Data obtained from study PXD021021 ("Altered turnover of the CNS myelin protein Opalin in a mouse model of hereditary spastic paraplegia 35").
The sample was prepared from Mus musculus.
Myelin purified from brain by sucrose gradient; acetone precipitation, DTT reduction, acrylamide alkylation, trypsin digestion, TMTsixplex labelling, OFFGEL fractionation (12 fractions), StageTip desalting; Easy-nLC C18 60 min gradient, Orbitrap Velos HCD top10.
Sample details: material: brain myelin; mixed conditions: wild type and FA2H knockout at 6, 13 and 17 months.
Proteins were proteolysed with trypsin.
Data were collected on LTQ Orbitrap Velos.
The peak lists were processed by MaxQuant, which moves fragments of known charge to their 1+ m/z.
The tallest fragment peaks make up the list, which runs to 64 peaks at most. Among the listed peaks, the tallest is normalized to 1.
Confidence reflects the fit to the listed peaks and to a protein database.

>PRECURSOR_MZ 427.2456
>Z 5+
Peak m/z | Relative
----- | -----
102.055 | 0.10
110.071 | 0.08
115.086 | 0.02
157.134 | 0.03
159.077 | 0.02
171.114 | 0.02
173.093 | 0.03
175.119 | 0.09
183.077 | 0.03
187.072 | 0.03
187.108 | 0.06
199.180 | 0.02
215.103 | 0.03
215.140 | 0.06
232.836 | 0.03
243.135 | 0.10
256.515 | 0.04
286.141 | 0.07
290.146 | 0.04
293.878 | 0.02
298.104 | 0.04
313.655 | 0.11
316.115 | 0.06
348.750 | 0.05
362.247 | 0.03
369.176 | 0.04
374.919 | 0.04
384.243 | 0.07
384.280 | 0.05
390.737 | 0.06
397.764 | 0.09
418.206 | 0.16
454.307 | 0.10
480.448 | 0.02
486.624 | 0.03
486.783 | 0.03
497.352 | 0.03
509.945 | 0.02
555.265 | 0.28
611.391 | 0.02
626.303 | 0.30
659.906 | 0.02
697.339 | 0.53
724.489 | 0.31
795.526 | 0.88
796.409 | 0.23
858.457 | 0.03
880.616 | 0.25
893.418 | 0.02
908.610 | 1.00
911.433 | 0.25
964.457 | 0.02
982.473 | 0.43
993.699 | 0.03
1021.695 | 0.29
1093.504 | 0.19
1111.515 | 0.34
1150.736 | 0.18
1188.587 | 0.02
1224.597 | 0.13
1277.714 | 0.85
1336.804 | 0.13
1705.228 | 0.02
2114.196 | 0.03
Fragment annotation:
  908.610 b(4)+
  795.526 b(3)+
  697.339 y(6)+
  982.473 y(9)+
  1111.515 y(10)+
  724.489 b(2)+
  626.303 y(5)+
  1021.695 b(5)+
  555.265 y(4)+
  880.616 a(4)+
  911.433 y(8)+
  796.409 y(7)+
  1093.504 y(10)-H2O+
  1150.736 b(6)+
  418.206 y(3)+
  1336.804 b(8)+
  1224.597 y(11)+
  313.655 y(5)++
  102.055 E immonium
  243.135 internal-LE
  175.119 y(1)+
  110.071 H immonium
  286.141 internal-ADV
  187.108 internal-DV-CO
  215.140 internal-LE-CO
  316.115 internal-EAD
  298.104 internal-EAD-H2O
  290.146 y(2)+
  187.072 internal-AD
  215.103 internal-DV
  993.699 a(5)+
  611.391 b(7)++
  159.077 internal-AD-CO
  171.114 internal-VA
  893.418 y(8)-H2O+
  964.457 y(9)-H2O+
  659.906 b(8)-H2O++
Ranking:
1) [TMT6plex]-K[TMT6plex]HALLEADVAAHQDR: 0.99
Formula: C87[13C]8H156N26[15N]2O27; Calculated monoisotopic mass: 2131.1904 Da; Matched intensity: 79%; Cleavages seen: 13 of 14; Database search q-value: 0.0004; Taxon: Mus musculus; Neutral mass: 2131.192 Da